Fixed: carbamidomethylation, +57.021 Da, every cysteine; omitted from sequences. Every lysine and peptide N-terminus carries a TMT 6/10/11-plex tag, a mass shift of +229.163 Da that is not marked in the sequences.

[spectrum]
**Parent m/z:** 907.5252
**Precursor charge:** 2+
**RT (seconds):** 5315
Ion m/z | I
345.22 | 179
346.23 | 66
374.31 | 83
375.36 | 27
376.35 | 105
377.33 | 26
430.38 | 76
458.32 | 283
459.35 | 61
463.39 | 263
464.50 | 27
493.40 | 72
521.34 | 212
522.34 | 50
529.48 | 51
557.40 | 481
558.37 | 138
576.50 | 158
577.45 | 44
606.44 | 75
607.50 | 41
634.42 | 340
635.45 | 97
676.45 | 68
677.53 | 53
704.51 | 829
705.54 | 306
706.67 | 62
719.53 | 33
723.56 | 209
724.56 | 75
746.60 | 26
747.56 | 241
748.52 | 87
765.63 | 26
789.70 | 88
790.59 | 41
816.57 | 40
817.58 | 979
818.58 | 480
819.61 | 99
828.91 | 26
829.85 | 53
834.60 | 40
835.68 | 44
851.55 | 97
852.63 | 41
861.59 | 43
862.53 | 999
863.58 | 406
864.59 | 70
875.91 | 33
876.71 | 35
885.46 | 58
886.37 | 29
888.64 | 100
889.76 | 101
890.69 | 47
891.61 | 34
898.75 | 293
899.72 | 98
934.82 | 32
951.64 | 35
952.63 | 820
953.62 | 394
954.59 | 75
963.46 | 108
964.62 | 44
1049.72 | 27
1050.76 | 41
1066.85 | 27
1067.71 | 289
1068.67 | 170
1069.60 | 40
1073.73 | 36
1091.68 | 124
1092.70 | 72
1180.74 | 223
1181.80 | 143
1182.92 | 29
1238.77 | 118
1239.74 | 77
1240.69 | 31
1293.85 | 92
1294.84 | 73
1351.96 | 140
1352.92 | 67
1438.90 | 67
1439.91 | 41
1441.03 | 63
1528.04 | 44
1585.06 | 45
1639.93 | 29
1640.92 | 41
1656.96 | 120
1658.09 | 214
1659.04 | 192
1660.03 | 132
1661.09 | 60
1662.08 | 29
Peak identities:
y1: 376.35
y2: 463.39
y3: 576.50
y4: 723.56
y5: 851.55
y6: 952.63
y7: 1067.71
y8: 1180.74
y9: 1293.85
y10: 1441.03
y11: 1528.04
b2: 374.31
b3: 521.34
b4: 634.42
b5: 747.56
b6: 862.53
b7: 963.46
b8: 1091.68
b9: 1238.77
b10: 1351.96
b11: 1438.90
y7-H2O: 1049.72
b8-H2O: 1073.73
a3: 493.40
a4: 606.44
a5: 719.53
precursor-H2O++: 898.75
b2 13C: 375.36
y1 13C: 377.33
y2 13C: 464.50
b3 13C: 522.34
y3 13C: 577.45
b4 13C: 635.45
y4 13C: 724.56
b5 13C: 748.52
y5 13C: 852.63
b6 13C: 863.58
y6 13C: 953.62
b7 13C: 964.62
y7 13C: 1068.67
b8 13C: 1092.70
y8 13C: 1181.80
b9 13C: 1239.74
y9 13C: 1294.84
b10 13C: 1352.92
b11 13C: 1439.91
Interpretation: GSFLLDTQFLSK (0.99)
Chemical formula: C79[13C]8H138N16[15N]2O23
Error: -1.8 ppm
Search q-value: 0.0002
Source protein: Uncharacterized protein SEF0032 (SEF0032, Q8KPR2)
Order taken from the database: none

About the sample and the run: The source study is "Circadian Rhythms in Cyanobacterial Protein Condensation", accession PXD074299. Source organism: Synechococcus elongatus PCC 7942 = FACHB-805. Sample details: strain: PCC 7942; time: dusk; extract: insoluble pellet fraction. Proteins were cut into peptides with trypsin. MS instrument: Orbitrap Fusion Lumos | fragmentation: CID. Fragments were measured at unit resolution, so match them within 0.5 m/z.